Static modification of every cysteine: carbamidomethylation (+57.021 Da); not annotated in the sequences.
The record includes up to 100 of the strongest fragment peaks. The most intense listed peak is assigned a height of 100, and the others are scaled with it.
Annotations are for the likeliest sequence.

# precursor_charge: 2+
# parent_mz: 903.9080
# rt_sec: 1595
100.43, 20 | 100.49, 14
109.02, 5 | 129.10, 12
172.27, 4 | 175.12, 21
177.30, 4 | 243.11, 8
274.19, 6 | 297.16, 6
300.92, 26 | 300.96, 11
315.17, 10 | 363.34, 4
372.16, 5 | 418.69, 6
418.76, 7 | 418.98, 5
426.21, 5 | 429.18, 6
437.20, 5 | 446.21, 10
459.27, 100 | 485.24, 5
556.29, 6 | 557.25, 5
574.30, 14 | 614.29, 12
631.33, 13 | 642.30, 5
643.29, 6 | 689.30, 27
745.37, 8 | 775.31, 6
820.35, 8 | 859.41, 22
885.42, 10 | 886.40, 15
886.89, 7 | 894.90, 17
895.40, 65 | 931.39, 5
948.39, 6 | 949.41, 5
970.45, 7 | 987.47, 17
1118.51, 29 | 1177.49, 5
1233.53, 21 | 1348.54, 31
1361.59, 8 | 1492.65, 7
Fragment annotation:
175.12,y1
243.11,internal-QN
274.19,y2
297.16,b3-H2O
315.17,b3
429.18,b4-NH3
446.21,b4
459.27,y4
557.25,b5-NH3
574.30,y5
614.29,y6-NH3
631.33,y6
689.30,b6
745.37,y7
820.35,b7
859.41,y8
894.90,precursor-H2O++
895.40,precursor-NH3++
931.39,b8-NH3
948.39,b8
970.45,y9-NH3
987.47,y9
1118.51,y10
1233.53,y11
1348.54,b12
1361.59,y12
1492.65,y13
Candidate: KGEMQDMQNNGN[Deamidated]GQVR [very strong, 99%]
Mods: deamidation on N12; Formula: C69H115N25O28S2; Calculated mass: 1805.7785 Da; Bonds covered: 12 of 15

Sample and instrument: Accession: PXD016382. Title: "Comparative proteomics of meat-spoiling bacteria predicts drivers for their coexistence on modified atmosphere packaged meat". Sample conditions: material: bacterial cells; medium: meat simulation medium; time: exponential growth phase. Enzyme: trypsin. Instrument: Q Exactive HF-X, HCD.